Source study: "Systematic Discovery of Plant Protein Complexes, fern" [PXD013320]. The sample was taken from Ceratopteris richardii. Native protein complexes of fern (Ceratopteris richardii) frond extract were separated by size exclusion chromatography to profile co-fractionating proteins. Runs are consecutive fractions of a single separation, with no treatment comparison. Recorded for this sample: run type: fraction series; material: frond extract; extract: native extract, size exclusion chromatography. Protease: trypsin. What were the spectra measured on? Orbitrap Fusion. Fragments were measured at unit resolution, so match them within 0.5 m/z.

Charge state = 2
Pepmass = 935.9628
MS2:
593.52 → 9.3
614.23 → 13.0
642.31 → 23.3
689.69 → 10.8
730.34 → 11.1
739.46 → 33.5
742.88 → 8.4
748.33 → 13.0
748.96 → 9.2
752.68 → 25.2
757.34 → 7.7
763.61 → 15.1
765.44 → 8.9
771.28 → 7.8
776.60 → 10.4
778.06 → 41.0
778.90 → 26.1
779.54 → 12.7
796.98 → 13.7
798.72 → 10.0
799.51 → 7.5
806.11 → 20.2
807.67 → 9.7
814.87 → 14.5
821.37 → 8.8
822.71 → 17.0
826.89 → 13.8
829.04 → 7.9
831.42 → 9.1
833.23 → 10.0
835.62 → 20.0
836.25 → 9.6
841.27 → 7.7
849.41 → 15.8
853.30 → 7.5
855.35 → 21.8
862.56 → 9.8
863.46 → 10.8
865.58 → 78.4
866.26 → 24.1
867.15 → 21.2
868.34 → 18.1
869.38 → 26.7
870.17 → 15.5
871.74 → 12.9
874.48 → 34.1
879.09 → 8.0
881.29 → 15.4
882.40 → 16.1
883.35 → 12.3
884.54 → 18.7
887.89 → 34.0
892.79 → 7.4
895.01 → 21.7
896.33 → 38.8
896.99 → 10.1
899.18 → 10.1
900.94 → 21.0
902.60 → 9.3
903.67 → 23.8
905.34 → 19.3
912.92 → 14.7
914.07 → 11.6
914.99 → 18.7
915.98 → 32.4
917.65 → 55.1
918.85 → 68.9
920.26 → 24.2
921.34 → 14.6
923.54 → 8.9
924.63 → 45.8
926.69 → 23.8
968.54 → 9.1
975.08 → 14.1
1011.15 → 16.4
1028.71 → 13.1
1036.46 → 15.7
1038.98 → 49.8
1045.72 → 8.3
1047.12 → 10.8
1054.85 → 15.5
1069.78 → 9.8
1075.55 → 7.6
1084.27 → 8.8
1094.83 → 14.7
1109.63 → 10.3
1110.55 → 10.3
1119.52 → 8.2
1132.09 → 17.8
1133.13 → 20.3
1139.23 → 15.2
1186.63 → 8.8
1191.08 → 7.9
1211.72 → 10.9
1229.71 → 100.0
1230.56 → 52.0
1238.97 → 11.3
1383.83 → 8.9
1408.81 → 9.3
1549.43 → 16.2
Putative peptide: FLDEHPGGDDVILSATGK
Certainty: 99%
Alternatives: nothing close
Mods: none
Chemical formula: C82H127N21O29
Mass error: +0.1 ppm
Cleavages seen: 8 of 17
Protein match: Cytochrome b5 heme-binding domain-containing protein (KP509_14G053700, A0A8T2T7Y4)
Observed mass: 1869.911 Da
Matched peaks: 642.31 b5, 689.69 y7, 739.46 b6, 806.11 y16++, 853.30 b8, 903.67 y9, 968.54 b9, 1075.55 y11, 1229.71 y13, 1230.56 y13 isotope, 1408.81 b13